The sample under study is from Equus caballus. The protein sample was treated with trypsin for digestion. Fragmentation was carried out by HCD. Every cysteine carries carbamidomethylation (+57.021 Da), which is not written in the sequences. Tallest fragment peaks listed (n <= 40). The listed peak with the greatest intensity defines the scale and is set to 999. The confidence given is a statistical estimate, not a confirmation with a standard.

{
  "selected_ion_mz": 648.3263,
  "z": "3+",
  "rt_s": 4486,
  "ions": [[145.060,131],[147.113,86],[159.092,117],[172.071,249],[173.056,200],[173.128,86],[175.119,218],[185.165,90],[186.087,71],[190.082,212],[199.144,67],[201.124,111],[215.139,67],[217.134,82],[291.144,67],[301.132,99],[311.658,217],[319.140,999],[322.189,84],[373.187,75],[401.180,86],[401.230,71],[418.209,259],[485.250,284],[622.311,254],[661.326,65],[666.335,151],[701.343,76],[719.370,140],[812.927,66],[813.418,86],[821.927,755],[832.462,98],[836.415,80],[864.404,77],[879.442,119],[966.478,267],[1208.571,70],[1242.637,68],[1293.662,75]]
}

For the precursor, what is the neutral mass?
1941.957 Da. Working: subtract the proton mass 1.00728 from the m/z, then multiply by 3.

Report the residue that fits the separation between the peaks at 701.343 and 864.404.
Between the peaks lies a gap of 163.061, matching tyrosine (Y), for which the residue mass is 163.063.

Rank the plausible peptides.
DGQPFRYISGSIHYFR
P(correct): 0.99

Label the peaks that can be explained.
{"145.060": "a2", "173.056": "b2", "173.128": "internal IS-CO", "175.119": "y1", "186.087": "internal GQ", "201.124": "internal IS", "301.132": "internal HY", "311.658": "y4²⁺", "322.189": "y2", "373.187": "internal QPF", "401.230": "internal PFR", "485.250": "y3", "622.311": "y4", "661.326": "b12²⁺", "701.343": "b6", "812.927": "y13-H2O²⁺", "813.418": "y13-NH3²⁺", "821.927": "y13²⁺", "864.404": "b7", "879.442": "y7", "966.478": "y8", "1208.571": "b11", "1242.637": "y10"}

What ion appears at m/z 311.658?
The peak at m/z 311.658 is assigned to y4²⁺, which represents the last 4 residues (HYFR), charge 2+.

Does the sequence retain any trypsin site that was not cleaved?
1 missed, following R6.

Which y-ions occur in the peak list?
y1, y2, y3, y4, y7, y8, y10 and y13.

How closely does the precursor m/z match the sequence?
The m/z should be 648.3235 in theory, so the error is +4.4 ppm.